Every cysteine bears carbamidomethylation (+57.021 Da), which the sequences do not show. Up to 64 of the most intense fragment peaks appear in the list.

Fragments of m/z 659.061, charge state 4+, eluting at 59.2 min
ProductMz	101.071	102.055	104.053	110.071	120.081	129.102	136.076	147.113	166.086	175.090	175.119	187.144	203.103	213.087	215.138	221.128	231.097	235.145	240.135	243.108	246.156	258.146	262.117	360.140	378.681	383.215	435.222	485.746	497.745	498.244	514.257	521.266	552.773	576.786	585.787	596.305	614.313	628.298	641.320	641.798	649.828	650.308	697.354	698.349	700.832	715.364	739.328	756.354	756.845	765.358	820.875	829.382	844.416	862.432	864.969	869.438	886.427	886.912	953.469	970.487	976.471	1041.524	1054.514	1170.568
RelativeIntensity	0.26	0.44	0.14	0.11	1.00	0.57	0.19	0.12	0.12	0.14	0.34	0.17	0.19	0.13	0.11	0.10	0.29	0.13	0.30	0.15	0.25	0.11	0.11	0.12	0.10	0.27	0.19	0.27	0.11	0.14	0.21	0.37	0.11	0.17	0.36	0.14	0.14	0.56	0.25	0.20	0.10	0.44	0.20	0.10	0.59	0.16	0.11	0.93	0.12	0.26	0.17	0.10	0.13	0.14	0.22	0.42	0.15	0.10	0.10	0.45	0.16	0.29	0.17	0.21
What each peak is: y1 +R (175.119), y2 +A (246.156), y3 +H (383.215), y4 +M (514.257), y5 +N (628.298), y6 +Q (756.354), y6++ (378.681), y7 +L (869.438), y7++ (435.222), y8 +T (970.487), y8++ (485.746), y9 +A (1041.524), y9++ (521.266), y10 +E (1170.568), y10++ (585.787), y11++ +E (650.308), y12++ +T (700.832), y13++ +E (765.358), y14++ +Q (829.382), b2 +EK (258.146), b5 +LNE (614.313), b6 +T (715.364), b7 +F (862.432), b8 +N (976.471), b9++ +Q (552.773), y6-NH3 (739.328), y8-NH3 (953.469), y10-H2O++ (576.786), y11-NH3++ (641.798), y13-NH3++ (756.845), y14-NH3++ (820.875), b2-H2O (240.135), b5-H2O (596.305), b6-H2O (697.354), b7-H2O (844.416), a1 (102.055), internal TL-CO (187.144), internal ET-CO (203.103), internal ET-H2O (213.087), internal TL (215.138), internal ET (231.097), internal NQ (243.108), internal FN (262.117), internal ETE (360.140), immonium Q (101.071), immonium M (104.053), immonium H (110.071), immonium F (120.081)
Suggested sequence: EKLNETFNQETEEATLQNMHAR
Reliability: firm
Modified residues: none
Molecular formula: C109H173N33O41S
Calculated monoisotopic mass: 2632.2187 Da
Matched intensity: 82%
Bonds covered: 18 of 21

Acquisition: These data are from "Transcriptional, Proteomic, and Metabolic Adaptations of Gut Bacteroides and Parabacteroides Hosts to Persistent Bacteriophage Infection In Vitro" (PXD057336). The proteins had been digested by trypsin. Instrument = Orbitrap Exploris 480; fragmentation = HCD.